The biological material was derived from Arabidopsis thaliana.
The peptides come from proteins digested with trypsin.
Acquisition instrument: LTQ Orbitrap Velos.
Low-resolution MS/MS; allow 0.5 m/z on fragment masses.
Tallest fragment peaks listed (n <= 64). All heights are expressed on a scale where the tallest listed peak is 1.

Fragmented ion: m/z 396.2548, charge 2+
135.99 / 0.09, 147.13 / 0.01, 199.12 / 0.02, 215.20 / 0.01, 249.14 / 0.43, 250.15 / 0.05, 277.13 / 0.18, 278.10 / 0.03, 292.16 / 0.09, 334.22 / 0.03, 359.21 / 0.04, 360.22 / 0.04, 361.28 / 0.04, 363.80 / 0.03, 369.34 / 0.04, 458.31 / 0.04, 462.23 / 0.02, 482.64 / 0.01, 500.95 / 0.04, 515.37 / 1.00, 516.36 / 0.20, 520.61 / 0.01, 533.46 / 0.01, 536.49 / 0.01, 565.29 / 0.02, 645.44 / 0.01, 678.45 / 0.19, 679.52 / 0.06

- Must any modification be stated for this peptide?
  None to report.

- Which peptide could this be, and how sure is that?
  LYGVVLK
Reliability: very strong

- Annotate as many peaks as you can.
  - 147.13: y1
- 359.21: y3
- 458.31: y4
- 515.37: y5
- 678.45: y6
- 277.13: b2
- 334.22: b3
- 645.44: b6
- 249.14: a2
- 135.99: imm(Y)
- 516.36: y5 13C
- 679.52: y6 13C